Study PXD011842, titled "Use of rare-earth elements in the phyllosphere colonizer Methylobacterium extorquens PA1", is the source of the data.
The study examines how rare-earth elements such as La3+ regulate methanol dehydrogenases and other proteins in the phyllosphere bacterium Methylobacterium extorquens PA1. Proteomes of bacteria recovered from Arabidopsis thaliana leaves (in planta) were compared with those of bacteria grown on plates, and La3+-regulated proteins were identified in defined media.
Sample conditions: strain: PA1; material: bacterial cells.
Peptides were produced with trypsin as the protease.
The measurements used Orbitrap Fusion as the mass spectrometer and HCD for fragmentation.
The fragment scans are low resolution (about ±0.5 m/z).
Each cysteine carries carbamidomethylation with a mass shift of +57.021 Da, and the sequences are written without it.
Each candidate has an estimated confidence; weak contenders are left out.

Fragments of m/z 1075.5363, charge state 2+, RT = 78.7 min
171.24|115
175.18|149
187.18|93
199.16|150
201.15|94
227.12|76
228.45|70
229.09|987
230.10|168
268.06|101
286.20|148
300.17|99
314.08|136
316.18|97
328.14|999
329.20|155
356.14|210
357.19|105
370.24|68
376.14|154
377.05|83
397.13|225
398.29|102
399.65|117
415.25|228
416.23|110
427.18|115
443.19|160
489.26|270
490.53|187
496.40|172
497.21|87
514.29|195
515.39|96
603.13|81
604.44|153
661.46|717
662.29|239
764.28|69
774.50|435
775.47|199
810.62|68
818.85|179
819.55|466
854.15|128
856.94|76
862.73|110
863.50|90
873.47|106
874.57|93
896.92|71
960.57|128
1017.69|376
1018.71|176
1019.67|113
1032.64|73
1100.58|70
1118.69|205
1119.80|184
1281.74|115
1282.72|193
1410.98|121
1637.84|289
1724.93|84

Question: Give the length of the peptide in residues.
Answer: 20 amino acid residues.

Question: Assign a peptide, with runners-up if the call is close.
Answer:
* VEVVSPEEYTGSVIGDLNSR [almost certain]

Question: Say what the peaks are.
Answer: 175.18 y1, 376.14 y3, 489.26 y4, 604.44 y5, 661.46 y6, 774.50 y7, 873.47 y8, 960.57 y9, 1017.69 y10, 1118.69 y11, 1281.74 y12, 818.85 y15^2, 862.73 y16^2, 229.09 b2, 328.14 b3, 427.18 b4, 514.29 b5, 1032.64 b9, 1100.58 y11-H2O, 496.40 b5-H2O, 201.15 a2, 300.17 a3, 662.29 y6 isotope, 775.47 y7 isotope, 1018.71 y10 isotope, 1119.80 y11 isotope